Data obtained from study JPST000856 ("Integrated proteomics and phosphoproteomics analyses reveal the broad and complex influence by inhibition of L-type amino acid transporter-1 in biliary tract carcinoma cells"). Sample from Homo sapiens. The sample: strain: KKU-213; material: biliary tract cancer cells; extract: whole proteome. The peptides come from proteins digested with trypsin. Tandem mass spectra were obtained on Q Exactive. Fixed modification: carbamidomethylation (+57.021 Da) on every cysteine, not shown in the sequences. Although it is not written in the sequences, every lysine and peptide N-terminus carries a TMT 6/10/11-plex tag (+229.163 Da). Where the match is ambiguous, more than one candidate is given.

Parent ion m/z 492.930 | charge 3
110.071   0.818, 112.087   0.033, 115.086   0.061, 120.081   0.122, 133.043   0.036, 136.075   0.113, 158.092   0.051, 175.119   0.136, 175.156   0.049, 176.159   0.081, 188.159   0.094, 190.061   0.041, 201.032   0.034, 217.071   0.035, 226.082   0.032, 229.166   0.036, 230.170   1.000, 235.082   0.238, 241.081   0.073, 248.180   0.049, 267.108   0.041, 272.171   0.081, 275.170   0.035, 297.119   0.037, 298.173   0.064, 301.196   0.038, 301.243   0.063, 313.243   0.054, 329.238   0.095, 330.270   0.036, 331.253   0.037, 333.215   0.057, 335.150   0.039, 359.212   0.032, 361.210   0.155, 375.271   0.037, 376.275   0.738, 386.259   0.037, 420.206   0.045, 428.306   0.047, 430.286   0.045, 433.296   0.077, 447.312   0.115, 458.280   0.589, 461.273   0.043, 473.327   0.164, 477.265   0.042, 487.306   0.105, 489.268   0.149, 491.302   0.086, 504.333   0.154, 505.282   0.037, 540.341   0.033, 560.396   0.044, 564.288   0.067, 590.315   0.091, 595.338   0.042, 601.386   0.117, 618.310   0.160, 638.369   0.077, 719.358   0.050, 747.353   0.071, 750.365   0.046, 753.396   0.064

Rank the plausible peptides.
#1 MQEEEPQK (near certain)

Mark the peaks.
230.170 [intact tag], 301.196 [y3^2], 333.215 [a1], 361.210 [b1], 376.275 [y1], 461.273 [a2], 487.306 [y2-NH3], 489.268 [b2], 504.333 [y2], 590.315 [a3], 601.386 [y3], 618.310 [b3], 719.358 [a4], 747.353 [b4]

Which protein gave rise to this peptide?
Intersectin-2 (ITSN2, Q9NZM3), residues 350 to 357.